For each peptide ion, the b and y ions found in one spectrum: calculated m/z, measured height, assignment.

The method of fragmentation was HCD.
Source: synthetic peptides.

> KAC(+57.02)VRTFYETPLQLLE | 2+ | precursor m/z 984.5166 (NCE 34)
148.0604 / 10 <y_1>
200.1394 / 3 <b_2>
261.1445 / 24 <y_2>
360.1700 / 3 <b_3>
374.2286 / 3 <y_3>
459.2384 / 2 <b_4>
502.2871 / 6 <y_4>
513.7631 / 2 <b_8++>
578.2844 / 9 <b_9++>
615.3395 / 8 <b_5>
628.8082 / 45 <b_10++>
677.3347 / 35 <b_11++>
712.4240 / 10 <y_6>
716.3872 / 5 <b_6>
733.8766 / 49 <b_12++>
797.9059 / 100 <b_13++>
813.4716 / 2 <y_7>
854.4480 / 41 <b_14++>
863.4556 / 7 <b_7>
910.9900 / 10 <b_15++>
1026.5189 / 9 <b_8>
1155.5615 / 23 <b_9>
1256.6093 / 34 <b_10>
1466.7461 / 8 <b_12>

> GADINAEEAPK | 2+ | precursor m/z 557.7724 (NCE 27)
129.0659 / 16 <b_2>
147.1128 / 2 <y_1>
244.0928 / 45 <b_3>
244.1656 / 24 <y_2>
315.2027 / 10 <y_3>
357.1768 / 8 <b_4>
379.6876 / 2 <y_7++>
436.2296 / 5 <y_8++>
444.2453 / 8 <y_4>
471.2198 / 2 <b_5>
493.7431 / 2 <y_9++>
542.2569 / 3 <b_6>
573.2878 / 16 <y_5>
644.3250 / 35 <y_6>
758.3679 / 100 <y_7>
800.3421 / 1 <b_8>
871.4520 / 19 <y_8>
986.4789 / 22 <y_9>

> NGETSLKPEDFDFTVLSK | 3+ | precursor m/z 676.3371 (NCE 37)
147.1128 / 38 <y_1>
172.0717 / 83 <b_2>
234.1448 / 100 <y_2>
301.1143 / 67 <b_3>
347.2289 / 74 <y_3>
402.1619 / 3 <b_4>
446.2973 / 30 <y_4>
489.1940 / 20 <b_5>
547.3450 / 47 <y_5>
649.3192 / 13 <y_11++>
694.4134 / 42 <y_6>
713.3666 / 16 <y_12++>
809.4404 / 29 <y_7>
813.4247 / 4 <y_14++>
863.9485 / 4 <y_15++>
956.5088 / 13 <y_8>
1071.5356 / 17 <y_9>
1200.5782 / 5 <y_10>
1297.6311 / 80 <y_11>
1333.5907 / 2 <b_12>
1425.7261 / 5 <y_12>

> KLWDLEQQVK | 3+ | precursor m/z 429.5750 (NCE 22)
147.1128 / 23 <y_1>
242.1863 / 5 <b_2>
246.1812 / 8 <y_2>
251.6528 / 6 <y_4++>
272.1499 / 2 <b_4++>
316.1741 / 3 <y_5++>
328.6920 / 1 <b_5++>
372.7162 / 5 <y_6++>
374.2398 / 13 <y_3>
393.2133 / 4 <b_6++>
428.2656 / 10 <b_3>
457.2425 / 3 <b_7++>
502.2984 / 66 <y_4>
521.2719 / 3 <b_8++>
523.2693 / 3 <y_8++>
543.2925 / 100 <b_4>
631.3409 / 57 <y_5>
656.3766 / 54 <b_5>
744.4250 / 8 <y_6>
785.4192 / 9 <b_6>
913.4778 / 2 <b_7>
1041.5364 / 2 <b_8>

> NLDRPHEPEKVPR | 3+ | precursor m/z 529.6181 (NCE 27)
175.1190 / 1 <y_1>
228.1343 / 10 <b_2>
250.1712 / 2 <y_4++>
272.1717 / 4 <y_2>
343.1612 / 1 <b_3>
363.2189 / 100 <y_6++>
367.1906 / 18 <b_6++>
371.2401 / 5 <y_3>
427.7402 / 7 <y_7++>
431.7119 / 57 <b_7++>
480.2383 / 3 <b_8++>
499.2623 / 4 <b_4>
499.3351 / 14 <y_4>
544.7596 / 7 <b_9++>
608.8071 / 4 <b_10++>
622.8466 / 11 <y_10++>
628.3777 / 6 <y_5>
680.3600 / 60 <y_11++>
725.4304 / 59 <y_6>
733.3740 / 15 <b_6>
736.9020 / 10 <y_12++>
854.4730 / 3 <y_7>
862.4166 / 42 <b_7>